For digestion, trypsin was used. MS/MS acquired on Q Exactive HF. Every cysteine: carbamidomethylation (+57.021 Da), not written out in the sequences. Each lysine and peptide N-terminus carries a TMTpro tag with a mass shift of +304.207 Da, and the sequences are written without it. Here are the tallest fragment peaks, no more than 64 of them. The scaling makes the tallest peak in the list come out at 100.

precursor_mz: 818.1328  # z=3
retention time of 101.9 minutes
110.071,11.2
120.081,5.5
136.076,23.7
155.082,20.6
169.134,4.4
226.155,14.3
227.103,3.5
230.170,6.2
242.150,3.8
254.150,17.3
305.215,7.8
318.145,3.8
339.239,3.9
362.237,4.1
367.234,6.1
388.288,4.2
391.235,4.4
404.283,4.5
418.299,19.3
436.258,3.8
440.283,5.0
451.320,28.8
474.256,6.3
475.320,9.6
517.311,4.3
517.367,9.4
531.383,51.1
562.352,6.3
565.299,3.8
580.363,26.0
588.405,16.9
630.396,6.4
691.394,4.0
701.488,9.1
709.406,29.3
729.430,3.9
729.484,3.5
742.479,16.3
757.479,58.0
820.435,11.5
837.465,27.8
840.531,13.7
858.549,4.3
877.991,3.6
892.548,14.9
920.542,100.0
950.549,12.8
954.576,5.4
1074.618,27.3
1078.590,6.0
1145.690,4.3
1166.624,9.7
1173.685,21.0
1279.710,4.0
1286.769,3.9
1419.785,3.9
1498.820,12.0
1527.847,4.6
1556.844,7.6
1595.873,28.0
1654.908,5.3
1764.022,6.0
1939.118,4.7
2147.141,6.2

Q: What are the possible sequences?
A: LLPEYPGVLSEIQEEK
ID confidence: 99%

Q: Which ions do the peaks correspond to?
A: 920.542 = b5, 757.479 = b4, 531.383 = b2, 709.406 = y3, 451.320 = y1, 837.465 = y4, 1074.618 = b7, 580.363 = y2, 136.076 = imm Y, 1173.685 = b8, 155.082 = int. PG, 418.299 = b1, 254.150 = int. PGV, 892.548 = a5, 950.549 = y5, 820.435 = y4-NH3, 1166.624 = y7, 305.215 = tag ion, 562.352 = y2-H2O, 367.234 = int. PGVL, 1145.690 = a8, 691.394 = y3-H2O, 1279.710 = y8, 1286.769 = b9, 318.145 = int. YPG, 242.150 = int. IQ, 227.103 = int. PE, 729.484 = a4